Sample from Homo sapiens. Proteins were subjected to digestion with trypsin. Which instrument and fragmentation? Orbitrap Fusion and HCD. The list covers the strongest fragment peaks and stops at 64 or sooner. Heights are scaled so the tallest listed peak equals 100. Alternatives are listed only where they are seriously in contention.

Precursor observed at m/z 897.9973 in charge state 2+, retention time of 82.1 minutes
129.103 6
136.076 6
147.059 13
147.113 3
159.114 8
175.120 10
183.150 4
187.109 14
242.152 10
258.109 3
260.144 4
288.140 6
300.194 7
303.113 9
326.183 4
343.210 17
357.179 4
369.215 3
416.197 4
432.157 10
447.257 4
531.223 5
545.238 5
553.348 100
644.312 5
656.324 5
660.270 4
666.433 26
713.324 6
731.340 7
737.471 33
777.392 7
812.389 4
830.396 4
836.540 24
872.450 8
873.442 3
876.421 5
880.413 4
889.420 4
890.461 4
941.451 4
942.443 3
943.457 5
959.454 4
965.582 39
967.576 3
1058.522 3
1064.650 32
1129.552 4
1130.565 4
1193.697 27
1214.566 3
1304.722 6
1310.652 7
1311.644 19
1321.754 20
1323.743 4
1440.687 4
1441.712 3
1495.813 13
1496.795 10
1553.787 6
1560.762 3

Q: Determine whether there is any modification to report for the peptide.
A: Yes, it carries propionamide on C4.

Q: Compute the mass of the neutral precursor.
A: The value is 1793.980 Da, the product of (m/z − 1.00728) and 2.

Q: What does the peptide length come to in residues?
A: Residues: 16.

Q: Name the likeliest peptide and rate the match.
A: SVLC[Propionamide]QEVEVAIPLPAR (fairly high)

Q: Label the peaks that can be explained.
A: 159.114 (a(2)), 175.120 (y(1)), 187.109 (b(2)), 258.109 (internal QE), 260.144 (internal LC[Propionamide]-CO), 288.140 (internal LC[Propionamide]), 300.194 (b(3)), 303.113 (internal C[Propionamide]Q), 326.183 (y(3)-NH3), 343.210 (y(3)), 357.179 (internal QEV), 416.197 (internal LC[Propionamide]Q), 432.157 (internal C[Propionamide]QE), 531.223 (internal C[Propionamide]QEV), 545.238 (internal LC[Propionamide]QE), 553.348 (y(5)), 666.433 (y(6)), 731.340 (b(6)), 737.471 (y(7)), 836.540 (y(8)), 941.451 (b(8)-H2O), 959.454 (b(8)), 965.582 (y(9)), 1058.522 (b(9)), 1064.650 (y(10)), 1129.552 (b(10)), 1193.697 (y(11)), 1304.722 (y(12)-NH3), 1321.754 (y(12)), 1495.813 (y(13))